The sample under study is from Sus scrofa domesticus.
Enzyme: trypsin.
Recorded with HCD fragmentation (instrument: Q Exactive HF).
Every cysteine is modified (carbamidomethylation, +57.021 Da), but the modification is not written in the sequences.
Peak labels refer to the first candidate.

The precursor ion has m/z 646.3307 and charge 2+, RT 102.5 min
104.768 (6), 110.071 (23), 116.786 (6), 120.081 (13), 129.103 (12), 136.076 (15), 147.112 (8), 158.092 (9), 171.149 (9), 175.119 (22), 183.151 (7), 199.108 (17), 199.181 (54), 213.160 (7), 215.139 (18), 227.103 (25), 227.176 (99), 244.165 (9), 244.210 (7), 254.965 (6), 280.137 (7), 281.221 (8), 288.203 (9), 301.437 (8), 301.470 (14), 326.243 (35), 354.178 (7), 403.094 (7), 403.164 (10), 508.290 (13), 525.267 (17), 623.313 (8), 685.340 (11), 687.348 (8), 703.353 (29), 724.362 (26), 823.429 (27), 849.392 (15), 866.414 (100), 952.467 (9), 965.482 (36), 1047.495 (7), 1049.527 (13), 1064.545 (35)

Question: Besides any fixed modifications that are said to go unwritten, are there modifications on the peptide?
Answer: No, nothing to report.

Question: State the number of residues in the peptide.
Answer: Length: 11 residues.

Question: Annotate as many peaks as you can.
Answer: 175.119: y1 +R, 508.290: y4 +SVF, 623.313: y5 +D, 724.362: y6 +T, 823.429: y7 +V, 952.467: y8 +E, 1049.527: y9 +P, 525.267: y9++, 158.092: y1-NH3, 215.139: a2, 120.081: imm(F)

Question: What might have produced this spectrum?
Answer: ELPEVTDSVFR
Confidence: confident, 99%

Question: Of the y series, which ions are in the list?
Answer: y1, y4, y5, y6, y7, y8 and y9.

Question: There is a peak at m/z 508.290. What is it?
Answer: Ion y4 is the peak at m/z 508.290: the last 4 residues (SVFR), charge 1+.

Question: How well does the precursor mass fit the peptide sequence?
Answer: The calculated m/z equals 646.3301; accordingly, the error equals +1.0 ppm.

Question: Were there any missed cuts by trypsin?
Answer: No site was missed.